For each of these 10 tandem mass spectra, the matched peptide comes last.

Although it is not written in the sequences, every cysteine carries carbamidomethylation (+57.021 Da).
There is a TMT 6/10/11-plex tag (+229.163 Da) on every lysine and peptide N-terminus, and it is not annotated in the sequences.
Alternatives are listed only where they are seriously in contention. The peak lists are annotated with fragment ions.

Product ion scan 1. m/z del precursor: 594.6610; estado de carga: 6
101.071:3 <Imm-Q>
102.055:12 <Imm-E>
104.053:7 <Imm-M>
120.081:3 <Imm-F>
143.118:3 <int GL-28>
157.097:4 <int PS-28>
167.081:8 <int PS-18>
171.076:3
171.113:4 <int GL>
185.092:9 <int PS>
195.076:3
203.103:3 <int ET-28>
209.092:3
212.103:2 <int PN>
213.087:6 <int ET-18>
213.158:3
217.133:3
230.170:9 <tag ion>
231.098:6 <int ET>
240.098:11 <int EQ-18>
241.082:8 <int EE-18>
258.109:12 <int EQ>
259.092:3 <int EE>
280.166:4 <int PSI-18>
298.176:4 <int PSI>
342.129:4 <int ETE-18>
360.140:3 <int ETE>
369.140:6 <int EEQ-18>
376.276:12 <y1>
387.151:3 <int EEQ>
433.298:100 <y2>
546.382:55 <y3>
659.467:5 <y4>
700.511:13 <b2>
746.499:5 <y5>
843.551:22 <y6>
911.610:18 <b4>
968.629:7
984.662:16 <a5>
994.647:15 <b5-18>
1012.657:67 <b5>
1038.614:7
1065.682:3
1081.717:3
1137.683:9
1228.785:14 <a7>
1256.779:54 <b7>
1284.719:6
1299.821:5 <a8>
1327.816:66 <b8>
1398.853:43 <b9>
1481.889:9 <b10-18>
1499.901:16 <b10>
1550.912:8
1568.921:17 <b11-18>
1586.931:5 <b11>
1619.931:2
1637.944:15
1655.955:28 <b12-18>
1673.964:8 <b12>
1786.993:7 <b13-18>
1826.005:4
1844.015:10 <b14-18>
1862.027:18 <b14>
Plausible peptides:
1. LKPNTPFAATSSMGLETEEQEPSIIGK 0.99

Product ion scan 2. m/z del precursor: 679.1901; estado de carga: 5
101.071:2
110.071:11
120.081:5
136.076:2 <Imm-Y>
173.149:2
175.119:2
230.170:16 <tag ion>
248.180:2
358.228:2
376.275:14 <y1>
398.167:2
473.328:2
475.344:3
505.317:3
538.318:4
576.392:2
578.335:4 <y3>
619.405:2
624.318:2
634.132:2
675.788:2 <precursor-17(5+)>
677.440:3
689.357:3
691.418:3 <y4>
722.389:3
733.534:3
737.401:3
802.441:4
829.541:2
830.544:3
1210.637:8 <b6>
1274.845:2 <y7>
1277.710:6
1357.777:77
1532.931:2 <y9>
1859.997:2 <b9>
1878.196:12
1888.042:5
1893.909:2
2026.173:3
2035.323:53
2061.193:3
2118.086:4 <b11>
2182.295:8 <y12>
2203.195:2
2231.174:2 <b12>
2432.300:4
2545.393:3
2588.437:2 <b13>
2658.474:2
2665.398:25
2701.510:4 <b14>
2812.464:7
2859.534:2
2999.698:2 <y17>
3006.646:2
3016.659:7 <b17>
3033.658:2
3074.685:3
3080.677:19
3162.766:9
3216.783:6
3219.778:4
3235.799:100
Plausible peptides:
1. YSEKEDKYEEEIKLLSDK 0.90

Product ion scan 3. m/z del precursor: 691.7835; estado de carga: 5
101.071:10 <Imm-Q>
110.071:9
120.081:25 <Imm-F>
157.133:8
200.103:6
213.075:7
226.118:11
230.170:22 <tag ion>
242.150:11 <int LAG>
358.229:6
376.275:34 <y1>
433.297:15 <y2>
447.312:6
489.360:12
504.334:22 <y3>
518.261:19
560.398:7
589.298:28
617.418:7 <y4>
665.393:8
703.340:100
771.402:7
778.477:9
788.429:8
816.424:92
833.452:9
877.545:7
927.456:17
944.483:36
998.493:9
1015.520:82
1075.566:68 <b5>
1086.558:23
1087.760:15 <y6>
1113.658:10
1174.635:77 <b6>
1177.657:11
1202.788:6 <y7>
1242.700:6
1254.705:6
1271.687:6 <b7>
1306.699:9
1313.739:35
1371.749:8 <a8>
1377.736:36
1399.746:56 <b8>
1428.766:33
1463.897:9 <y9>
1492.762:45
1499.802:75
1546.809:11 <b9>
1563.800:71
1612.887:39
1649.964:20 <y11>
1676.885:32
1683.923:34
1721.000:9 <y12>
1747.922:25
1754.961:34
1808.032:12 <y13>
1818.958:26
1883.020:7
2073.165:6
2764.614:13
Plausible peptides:
1. EKEDDVPQFTSAGENFDKLLAGK 0.99

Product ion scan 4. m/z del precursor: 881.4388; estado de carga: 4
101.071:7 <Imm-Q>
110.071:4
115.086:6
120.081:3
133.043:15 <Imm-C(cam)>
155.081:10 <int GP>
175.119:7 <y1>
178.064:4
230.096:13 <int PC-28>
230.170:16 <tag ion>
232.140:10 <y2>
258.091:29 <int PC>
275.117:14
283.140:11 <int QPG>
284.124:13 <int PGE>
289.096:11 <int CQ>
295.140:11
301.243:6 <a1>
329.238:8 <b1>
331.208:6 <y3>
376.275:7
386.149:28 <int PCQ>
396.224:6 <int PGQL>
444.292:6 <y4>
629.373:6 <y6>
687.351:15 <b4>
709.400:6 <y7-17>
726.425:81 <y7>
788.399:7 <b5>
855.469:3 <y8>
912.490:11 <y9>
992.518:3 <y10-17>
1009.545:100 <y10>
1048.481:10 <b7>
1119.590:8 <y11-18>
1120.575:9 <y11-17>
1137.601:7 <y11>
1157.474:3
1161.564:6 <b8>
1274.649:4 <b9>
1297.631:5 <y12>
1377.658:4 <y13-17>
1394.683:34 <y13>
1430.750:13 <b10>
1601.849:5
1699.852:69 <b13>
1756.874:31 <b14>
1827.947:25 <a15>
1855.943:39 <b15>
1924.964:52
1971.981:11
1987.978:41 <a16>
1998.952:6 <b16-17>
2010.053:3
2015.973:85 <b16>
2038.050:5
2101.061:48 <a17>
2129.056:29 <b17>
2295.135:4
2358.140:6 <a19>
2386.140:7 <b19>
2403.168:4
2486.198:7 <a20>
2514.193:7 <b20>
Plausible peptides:
1. VNEDTMELIRGPDGVCIPCQPGEPGQLVGR 0.99

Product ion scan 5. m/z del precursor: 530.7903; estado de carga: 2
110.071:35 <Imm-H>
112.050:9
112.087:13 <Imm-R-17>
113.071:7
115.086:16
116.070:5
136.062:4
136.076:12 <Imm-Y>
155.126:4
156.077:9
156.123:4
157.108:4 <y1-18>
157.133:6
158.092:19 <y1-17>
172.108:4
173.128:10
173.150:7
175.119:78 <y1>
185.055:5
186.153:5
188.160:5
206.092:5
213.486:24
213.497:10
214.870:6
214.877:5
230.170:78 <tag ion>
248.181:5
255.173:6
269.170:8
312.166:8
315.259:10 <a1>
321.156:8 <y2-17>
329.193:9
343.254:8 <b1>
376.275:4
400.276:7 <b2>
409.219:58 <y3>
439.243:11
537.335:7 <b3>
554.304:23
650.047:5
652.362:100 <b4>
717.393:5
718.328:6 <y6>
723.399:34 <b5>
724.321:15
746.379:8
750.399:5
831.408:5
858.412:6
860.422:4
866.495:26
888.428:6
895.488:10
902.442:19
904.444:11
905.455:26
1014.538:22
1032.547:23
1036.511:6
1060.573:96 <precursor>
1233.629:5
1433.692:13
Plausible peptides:
1. LGHDAYR 0.95

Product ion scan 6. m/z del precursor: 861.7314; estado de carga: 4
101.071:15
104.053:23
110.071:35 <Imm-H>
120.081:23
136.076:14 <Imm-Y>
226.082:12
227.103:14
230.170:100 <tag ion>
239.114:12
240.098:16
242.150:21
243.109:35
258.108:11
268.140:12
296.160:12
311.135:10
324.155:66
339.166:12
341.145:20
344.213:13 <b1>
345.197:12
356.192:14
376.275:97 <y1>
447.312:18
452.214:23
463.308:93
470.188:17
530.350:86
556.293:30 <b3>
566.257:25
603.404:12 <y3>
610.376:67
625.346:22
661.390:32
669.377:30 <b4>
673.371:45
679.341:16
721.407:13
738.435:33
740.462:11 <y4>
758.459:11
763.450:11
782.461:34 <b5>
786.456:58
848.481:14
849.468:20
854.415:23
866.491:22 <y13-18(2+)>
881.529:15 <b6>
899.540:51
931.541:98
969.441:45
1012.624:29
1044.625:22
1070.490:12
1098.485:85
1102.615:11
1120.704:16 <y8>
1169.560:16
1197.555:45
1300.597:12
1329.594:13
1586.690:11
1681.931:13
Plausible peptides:
1. NPDILVGENDLTALSYLHEPAVLHNLK 0.90

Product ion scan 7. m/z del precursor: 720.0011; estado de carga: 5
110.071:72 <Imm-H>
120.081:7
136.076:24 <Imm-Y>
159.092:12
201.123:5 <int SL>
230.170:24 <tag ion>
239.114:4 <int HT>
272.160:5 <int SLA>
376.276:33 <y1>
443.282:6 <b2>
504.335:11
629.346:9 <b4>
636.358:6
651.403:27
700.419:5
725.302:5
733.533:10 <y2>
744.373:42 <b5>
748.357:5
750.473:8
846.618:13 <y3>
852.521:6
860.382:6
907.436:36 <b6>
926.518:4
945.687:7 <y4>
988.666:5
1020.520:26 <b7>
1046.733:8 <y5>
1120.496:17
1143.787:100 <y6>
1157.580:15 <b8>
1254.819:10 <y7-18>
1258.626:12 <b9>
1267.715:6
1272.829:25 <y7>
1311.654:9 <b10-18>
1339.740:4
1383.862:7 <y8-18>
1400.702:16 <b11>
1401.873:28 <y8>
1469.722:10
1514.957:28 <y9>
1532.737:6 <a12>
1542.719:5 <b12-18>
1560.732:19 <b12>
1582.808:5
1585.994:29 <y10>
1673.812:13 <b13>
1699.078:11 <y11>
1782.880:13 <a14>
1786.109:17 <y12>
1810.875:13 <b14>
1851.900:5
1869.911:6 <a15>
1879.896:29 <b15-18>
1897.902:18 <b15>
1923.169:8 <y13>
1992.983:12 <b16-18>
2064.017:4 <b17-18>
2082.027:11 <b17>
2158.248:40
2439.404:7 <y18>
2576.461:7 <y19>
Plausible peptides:
1. NVADDYIHTAACLHSLALEEPTVIKK 0.99

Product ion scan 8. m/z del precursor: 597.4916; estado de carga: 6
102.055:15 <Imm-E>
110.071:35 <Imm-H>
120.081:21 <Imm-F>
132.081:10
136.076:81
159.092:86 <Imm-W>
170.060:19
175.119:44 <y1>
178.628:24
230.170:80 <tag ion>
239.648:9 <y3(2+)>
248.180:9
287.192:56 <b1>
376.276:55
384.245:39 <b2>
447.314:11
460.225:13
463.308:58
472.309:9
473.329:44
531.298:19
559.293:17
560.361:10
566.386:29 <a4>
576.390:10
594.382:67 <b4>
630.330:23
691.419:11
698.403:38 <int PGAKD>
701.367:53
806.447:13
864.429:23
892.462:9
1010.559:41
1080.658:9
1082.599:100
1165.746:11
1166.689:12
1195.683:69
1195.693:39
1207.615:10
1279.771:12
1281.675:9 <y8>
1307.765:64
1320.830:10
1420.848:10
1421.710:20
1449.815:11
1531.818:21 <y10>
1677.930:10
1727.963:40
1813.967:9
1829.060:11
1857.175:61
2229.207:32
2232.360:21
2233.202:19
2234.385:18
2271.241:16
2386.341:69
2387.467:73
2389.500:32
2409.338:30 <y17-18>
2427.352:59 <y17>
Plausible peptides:
1. GPPLWEEDPGAKDVVHLDSEKDFRR 0.90

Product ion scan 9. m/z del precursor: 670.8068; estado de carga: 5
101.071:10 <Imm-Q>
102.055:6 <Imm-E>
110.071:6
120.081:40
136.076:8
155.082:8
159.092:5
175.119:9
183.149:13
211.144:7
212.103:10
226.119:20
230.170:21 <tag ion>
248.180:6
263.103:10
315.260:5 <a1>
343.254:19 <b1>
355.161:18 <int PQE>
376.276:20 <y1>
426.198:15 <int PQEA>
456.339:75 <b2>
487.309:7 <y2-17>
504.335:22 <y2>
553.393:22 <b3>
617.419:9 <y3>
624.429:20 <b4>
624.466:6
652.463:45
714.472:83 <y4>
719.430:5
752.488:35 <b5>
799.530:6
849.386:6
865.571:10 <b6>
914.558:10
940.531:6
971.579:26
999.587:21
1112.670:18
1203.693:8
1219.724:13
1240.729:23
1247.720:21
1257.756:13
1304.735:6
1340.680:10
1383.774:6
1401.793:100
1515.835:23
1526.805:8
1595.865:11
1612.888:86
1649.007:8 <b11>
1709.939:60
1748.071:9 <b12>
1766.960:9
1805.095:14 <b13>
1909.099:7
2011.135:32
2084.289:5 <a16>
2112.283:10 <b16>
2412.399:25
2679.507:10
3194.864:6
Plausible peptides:
1. LLPAQLPAEKEVGPPLPQEAVPLQK 0.99

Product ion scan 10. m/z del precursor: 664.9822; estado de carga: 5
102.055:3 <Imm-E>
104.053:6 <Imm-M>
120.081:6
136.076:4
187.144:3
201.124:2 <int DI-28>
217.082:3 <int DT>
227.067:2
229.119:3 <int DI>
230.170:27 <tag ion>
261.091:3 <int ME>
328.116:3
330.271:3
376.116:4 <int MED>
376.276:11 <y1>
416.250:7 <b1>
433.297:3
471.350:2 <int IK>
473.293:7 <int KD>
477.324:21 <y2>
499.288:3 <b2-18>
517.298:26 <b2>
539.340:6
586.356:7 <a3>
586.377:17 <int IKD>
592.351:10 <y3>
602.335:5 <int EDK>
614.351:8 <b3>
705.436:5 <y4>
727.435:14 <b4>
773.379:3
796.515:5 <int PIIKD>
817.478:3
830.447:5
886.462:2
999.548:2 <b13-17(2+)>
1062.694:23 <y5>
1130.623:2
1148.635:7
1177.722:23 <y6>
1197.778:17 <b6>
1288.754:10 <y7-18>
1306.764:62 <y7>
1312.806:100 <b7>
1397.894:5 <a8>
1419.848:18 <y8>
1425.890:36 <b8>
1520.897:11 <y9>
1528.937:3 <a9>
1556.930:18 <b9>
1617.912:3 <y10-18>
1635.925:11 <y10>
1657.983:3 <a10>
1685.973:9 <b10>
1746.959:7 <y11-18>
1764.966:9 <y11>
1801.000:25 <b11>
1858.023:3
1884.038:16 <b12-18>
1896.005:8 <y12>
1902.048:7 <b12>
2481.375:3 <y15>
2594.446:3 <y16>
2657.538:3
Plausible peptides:
1. WTPIIKDIMEDTIEDKLDTK 0.99

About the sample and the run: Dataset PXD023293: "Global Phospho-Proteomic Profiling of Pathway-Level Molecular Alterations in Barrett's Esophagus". Sample: Homo sapiens. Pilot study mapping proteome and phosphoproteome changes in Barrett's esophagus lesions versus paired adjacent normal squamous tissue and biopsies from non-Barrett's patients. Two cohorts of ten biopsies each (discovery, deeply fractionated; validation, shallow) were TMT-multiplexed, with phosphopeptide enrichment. enzyme=trypsin. Source instrument: Q Exactive HF-X. Fragment m/z values are singly charged equivalents where a charge could be assigned, and as recorded otherwise.